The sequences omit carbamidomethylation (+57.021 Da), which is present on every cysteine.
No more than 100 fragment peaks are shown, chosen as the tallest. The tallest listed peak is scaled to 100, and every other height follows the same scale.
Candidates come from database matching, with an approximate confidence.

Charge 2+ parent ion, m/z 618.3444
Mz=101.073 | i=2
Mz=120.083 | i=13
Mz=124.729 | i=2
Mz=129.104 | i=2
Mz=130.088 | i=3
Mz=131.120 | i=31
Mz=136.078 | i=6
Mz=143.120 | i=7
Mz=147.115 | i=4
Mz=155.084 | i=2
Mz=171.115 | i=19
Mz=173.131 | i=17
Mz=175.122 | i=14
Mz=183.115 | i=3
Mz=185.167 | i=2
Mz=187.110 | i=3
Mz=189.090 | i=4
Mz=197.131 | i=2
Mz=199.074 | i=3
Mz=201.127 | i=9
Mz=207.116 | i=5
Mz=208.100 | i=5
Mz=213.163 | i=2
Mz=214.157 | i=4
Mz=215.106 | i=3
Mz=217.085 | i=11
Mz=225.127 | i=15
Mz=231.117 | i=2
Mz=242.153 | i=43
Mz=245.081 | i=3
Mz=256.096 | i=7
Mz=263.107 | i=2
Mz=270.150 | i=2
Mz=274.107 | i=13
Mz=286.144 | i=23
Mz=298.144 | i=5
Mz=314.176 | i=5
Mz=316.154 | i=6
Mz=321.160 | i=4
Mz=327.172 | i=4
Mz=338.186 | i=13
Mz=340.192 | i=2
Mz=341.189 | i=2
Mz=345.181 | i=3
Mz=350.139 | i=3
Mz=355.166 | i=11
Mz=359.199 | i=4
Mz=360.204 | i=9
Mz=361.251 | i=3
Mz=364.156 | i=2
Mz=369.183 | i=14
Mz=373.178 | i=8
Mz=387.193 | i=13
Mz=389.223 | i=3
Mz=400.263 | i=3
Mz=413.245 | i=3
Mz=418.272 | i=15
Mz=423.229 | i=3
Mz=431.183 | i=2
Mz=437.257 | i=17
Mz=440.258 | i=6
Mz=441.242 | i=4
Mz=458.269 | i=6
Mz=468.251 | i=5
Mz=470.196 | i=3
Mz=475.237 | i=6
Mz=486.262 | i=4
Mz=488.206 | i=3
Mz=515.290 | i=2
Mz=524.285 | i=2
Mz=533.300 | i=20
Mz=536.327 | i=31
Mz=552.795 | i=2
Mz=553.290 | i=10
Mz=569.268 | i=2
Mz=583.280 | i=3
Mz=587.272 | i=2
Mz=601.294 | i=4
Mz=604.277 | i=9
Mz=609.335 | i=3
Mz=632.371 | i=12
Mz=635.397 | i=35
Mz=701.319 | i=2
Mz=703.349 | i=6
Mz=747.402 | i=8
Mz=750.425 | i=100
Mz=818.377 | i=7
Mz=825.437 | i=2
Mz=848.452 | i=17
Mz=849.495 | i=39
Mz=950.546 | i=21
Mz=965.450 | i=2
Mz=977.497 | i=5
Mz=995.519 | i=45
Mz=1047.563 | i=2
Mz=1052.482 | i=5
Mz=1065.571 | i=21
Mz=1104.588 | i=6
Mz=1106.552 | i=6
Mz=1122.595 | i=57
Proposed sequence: IGDTVDVVVYR
How sure: confident
Chemical formula: C55H90N14O18; Theoretical neutral mass: 1234.6558 Da; Precursor error: +15.0 ppm; Explained intensity: 56%; Bonds covered: 10 of 10; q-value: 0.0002; Taxon: Brochothrix thermosphacta; Precursor neutral mass: 1234.674 Da; Order taken from the database: none
Interpreted peaks: {"y1": 175.122, "y2": 338.186, "y3": 437.257, "y4": 536.327, "y5": 635.397, "y6": 750.425, "y7": 849.495, "y8": 950.546, "y9": 1065.571, "y10": 1122.595, "b2": 171.115, "b3": 286.144, "b4": 387.193, "b5": 486.262, "b6": 601.294, "y2-NH3": 321.160, "y9-H2O": 1047.563, "y9-H2O^2": 524.285, "y10-H2O": 1104.588, "y10-H2O^2": 552.795, "y10-NH3^2": 553.290, "b4-H2O": 369.183, "b5-H2O": 468.251, "b6-H2O": 583.280, "a2": 143.120, "a4": 359.199, "a5": 458.269, "precursor-H2O^2": 609.335, "internal VD-CO": 187.110, "internal DT-CO": 189.090, "internal DT-H2O": 199.074, "internal VD": 215.106, "internal DT": 217.085, "internal GDT-H2O": 256.096, "internal GDT": 274.107, "internal VDV": 314.176, "internal GDTV": 373.178, "internal VDVV": 413.245, "internal DTVD": 431.183, "imm(Y)": 136.078}
Likely co-fragmented peptide: SLDEGQAVSFDVEDGQR (3+), giving b2 201.127, b3 316.154, y3 360.204, y4 475.237, y5 604.277, b7 701.319, y6 703.349, y7 818.377, y8 965.450, y9 1052.482

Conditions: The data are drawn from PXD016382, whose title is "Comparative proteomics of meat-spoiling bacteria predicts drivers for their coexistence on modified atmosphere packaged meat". Recorded for this sample: material: bacterial cells; medium: meat simulation medium; time: exponential growth phase. The proteins underwent trypsin digestion. Instrument used: Q Exactive HF-X. Fragmentation used: HCD.